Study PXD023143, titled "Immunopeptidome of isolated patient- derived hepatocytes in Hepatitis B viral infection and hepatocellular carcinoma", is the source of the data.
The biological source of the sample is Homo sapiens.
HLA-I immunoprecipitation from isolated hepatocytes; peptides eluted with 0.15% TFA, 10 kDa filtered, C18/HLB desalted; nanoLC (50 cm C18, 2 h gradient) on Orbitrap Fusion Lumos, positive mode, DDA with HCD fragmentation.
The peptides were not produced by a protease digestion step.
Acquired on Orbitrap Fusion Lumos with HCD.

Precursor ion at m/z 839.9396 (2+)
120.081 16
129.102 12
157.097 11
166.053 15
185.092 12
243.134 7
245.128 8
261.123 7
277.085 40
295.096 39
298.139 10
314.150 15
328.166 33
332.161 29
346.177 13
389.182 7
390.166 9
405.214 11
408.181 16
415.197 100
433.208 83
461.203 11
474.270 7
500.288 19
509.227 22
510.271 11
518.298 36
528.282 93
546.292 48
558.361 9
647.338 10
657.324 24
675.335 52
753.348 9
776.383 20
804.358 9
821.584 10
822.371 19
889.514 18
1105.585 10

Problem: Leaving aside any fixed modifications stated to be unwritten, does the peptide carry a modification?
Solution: Negative.

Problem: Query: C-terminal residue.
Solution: L/I (leucine or isoleucine).

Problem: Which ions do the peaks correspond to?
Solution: b_2+ at 261.12 | b_3+ at 390.17 | a_4+ at 433.21 | b_4+ at 461.20 | y_5+ at 558.36 | a_6+ at 647.34 | b_6-H2O+ at 657.32 | b_6+ at 675.34 | y_8+ at 889.51 | y_10+ at 1105.59

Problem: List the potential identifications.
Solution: YPEAITDPAYKGQIL, 0.99